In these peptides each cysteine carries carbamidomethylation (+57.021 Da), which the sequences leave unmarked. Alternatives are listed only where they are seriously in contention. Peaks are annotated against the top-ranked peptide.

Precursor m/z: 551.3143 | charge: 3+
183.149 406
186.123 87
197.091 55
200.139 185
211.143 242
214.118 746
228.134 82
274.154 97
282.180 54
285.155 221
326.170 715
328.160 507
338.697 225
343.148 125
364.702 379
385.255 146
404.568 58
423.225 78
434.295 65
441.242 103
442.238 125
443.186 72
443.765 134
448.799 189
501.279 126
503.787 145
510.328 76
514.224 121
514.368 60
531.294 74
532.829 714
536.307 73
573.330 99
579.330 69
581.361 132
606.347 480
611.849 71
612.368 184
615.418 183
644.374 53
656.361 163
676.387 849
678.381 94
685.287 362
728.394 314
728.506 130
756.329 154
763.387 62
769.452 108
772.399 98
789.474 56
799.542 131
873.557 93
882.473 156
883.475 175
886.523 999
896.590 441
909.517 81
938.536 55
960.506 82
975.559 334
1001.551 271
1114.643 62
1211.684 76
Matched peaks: 385.255 y3 +PLR, 579.330 y5 +GH, 676.387 y6 +P, 338.697 y6^2+, 789.474 y7 +L, 886.523 y8 +P, 443.765 y8^2+, 1001.551 y9 +D, 501.279 y9^2+, 1114.643 y10 +L, 1211.684 y11 +P, 606.347 y11^2+, 214.118 b2 +[Carbamyl]-AV, 328.160 b3 +N, 441.242 b4 +I, 186.123 a2, 326.170 internal-PLD, 423.225 internal-PLDP, 536.307 internal-PLDPL
Peptide: [Carbamyl]-AVNIPLDPLPGHPLR (high)
Monoisotopic mass: 1650.9206 Da
Precursor error: +0.3 ppm
Backbone bonds with an ion: 10 of 14
Taxon: Homo sapiens

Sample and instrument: Material from Homo sapiens was analysed. The sample: strain: BT-474; material: cultured breast cancer cells; extract: full proteome, hydrophilic strong anion exchange fractionation; fraction: 4. The proteins were cleaved with trypsin. Fragmentation | HCD.